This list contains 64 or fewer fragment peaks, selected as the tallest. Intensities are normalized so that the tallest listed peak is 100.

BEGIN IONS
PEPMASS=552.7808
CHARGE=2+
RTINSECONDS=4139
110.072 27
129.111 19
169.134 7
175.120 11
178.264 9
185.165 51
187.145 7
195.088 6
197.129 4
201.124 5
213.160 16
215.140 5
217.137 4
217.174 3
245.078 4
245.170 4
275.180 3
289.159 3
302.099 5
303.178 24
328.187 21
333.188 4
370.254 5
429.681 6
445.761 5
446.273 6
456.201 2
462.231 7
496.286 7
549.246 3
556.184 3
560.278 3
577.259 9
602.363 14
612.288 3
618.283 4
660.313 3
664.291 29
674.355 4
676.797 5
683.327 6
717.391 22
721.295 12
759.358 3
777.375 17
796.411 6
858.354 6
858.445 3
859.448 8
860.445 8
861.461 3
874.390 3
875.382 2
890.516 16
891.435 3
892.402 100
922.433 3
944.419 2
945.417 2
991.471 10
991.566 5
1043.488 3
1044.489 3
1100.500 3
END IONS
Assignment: LVDLSDEASR
Probability correct: 99%
Modified residues: none
Molecular formula: C45H77N13O19
Theoretical neutral mass: 1103.5459 Da
Share of listed intensity explained: 48%
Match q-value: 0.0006
Protein: Glutathione S-transferase protein (gstch9, Q2K7I4)
Position in protein: 32-41
Species: Rhizobium etli
Order not fixed by the main ion series: A8-S9
Peak assignments:
y1	175.12
a2	185.17
int(LS)	201.12
b2	213.16
int(DE)	245.08
b3	328.19
y3	333.19
y4	462.23
y5	577.26
y6	664.29
y7-H2O	759.36
y7	777.38
y8-H2O	874.39
y8-NH3	875.38
y8	892.40
y9	991.47

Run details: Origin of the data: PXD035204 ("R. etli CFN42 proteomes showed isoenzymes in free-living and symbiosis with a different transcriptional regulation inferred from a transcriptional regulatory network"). This one is from Rhizobium etli CFN 42. The sample: strain: CFN42; material: free-living cells; setting: free-living culture; time: 6 h growth; medium: minimal medium with ammonium chloride and succinate. Protease used: trypsin. Spectra were acquired by HCD fragmentation; the instrument was LTQ.